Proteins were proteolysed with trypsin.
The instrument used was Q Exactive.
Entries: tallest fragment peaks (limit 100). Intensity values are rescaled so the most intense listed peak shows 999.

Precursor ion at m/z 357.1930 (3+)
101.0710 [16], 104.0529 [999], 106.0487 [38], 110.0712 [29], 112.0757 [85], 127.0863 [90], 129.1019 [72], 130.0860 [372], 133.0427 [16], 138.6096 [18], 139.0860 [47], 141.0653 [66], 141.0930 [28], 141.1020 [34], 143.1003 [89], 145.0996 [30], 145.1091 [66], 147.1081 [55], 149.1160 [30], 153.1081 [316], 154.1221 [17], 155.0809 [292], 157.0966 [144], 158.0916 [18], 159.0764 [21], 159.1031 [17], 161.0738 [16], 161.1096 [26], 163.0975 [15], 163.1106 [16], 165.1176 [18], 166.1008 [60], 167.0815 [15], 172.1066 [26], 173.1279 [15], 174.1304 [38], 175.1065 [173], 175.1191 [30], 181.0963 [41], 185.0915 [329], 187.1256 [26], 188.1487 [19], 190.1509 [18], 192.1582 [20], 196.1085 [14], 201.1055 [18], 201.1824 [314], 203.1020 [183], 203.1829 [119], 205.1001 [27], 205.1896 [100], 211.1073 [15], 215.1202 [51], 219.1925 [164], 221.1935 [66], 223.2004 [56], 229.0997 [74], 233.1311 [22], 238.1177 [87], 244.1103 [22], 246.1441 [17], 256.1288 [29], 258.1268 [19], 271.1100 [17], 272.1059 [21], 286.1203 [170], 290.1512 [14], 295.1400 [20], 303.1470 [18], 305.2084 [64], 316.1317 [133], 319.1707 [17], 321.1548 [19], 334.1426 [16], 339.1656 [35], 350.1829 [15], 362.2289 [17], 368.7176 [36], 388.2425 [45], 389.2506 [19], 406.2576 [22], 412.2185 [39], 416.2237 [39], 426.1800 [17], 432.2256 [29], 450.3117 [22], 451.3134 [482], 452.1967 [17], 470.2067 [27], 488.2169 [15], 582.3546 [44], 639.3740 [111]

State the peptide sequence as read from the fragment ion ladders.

The precursor sits at m/z 357.1930 with charge 3+, so the neutral mass is 1068.557 Da.

y series, C-terminal end first, starting from the mass of water plus a proton (19.018):
y1 451.3134: +432.2956 = K(+304.21)
y2 582.3546: +131.0412 = M
y3 639.3740: +57.0194 = G
MH+ - last y ion: 430.19 = an unassigned stretch

b series, read from the N-terminus, beginning at a proton (1.007):
b2 203.1020: +202.0947 = tentatively A + M, or T + T, order unknown
b3 334.1426: +131.0406 = M
b5 488.2169: +154.0743 = tentatively G + P, order unknown
From the last b ion to the whole peptide (MH+, less water): 563.34 = tentatively K(+304.21) + M, order unknown

The complement of y 639.3740 lies 97.06 from b 334.1426: P

Sequence with mass gaps: (202.0947 Da)MPGMK(+304.21).

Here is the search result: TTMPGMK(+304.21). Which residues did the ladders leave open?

Gap 202.0947 -> TT (202.095)
Calculated mass 1068.561 Da; observed 1068.557 Da.

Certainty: probable
Annotated peaks:
104.0529,M immonium
175.1065,a2
185.0915,b2-18
203.1020,b2
286.1203,int MPG
305.2084,intact tag
316.1317,b3-18
334.1426,b3
368.7176,y4^2
451.3134,y1
470.2067,b5-18
488.2169,b5
582.3546,y2
639.3740,y3